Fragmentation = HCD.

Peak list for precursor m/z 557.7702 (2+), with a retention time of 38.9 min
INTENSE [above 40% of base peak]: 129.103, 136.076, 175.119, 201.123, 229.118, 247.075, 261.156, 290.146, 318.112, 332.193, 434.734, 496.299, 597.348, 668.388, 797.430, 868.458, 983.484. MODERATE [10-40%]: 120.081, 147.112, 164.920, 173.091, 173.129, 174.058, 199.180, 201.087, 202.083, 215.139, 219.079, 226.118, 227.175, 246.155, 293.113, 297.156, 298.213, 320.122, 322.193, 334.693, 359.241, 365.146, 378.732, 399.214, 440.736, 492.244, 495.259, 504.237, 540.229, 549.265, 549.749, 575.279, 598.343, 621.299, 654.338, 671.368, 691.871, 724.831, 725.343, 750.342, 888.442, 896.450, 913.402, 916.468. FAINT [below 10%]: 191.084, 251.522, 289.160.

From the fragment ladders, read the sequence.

The precursor has m/z 557.7702 and charge 2+, which gives a neutral mass of 1113.526 Da.

y ions read from the C-terminal end; the starting point is water plus a proton (19.018):
y1 175.119: +156.101 = R
y2 246.155: +71.036 = A
y3 359.241: +113.086 = L/I
y4 496.299: +137.058 = H
y5 597.348: +101.049 = T
y6 668.388: +71.040 = A
y7 797.430: +129.042 = maybe E
y8 868.458: +71.028 = A
y9 983.484: +115.026 = D
MH+ minus the last y ion: 131.05 = M

In the b series, reading runs from the N-terminus and begins at a proton (1.007):
b2 247.075: +246.068 = a gap that could be D + M
b3 318.112: +71.037 = A

Result: MDA{129.042}ATHLAR, incomplete where a mass is shown. Read L as L or I.

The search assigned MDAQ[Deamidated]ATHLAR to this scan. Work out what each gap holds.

129.042 Da is Q[Deamidated], whose residues add up to 129.043.
Peptide mass: 1113.524 Da (calculated).

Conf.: firm, 99%
Explained peaks: 668.388 -> y6; 868.458 -> y8; 247.075 -> b2; 597.348 -> y5; 175.119 -> y1; 983.484 -> y9; 434.734 -> y8++; 797.430 -> y7; 318.112 -> b3; 496.299 -> y4; 492.244 -> y9++; 359.241 -> y3; 219.079 -> a2; 549.265 -> prec-NH3++; 334.693 -> y6++; 399.214 -> y7++; 246.155 -> y2; 201.087 -> AQ[Deamidated] internal; 173.091 -> AT internal